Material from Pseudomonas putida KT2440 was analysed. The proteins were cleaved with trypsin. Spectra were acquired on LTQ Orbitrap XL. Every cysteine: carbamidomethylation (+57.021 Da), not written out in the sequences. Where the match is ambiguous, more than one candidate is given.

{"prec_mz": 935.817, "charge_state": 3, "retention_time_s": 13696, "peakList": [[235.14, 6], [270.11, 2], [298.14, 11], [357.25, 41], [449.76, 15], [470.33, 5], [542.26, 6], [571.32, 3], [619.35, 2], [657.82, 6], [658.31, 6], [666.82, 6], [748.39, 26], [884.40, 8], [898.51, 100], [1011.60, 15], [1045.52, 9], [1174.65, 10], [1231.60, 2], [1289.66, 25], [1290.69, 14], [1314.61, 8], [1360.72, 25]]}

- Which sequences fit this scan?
  YVDKIEPAEGETLADYLPEAMLPLK
Assignment confidence: 0.99
Other possibilities: nothing close

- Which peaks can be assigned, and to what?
  357.25 is y3+ | 470.33 is y4+ | 898.51 is y8+ | 449.76 is y8++ | 1011.60 is y9+ | 1174.65 is y10+ | 1289.66 is y11+ | 1360.72 is y12+ | 619.35 is b5+ | 748.39 is b6+ | 1045.52 is b9+ | 1231.60 is b11+ | 666.82 is b12++ | 1314.61 is b12-H2O+ | 657.82 is b12-H2O++ | 658.31 is b12-NH3++ | 235.14 is a2+ | 298.14 is int. EPA | 542.26 is int. PEAML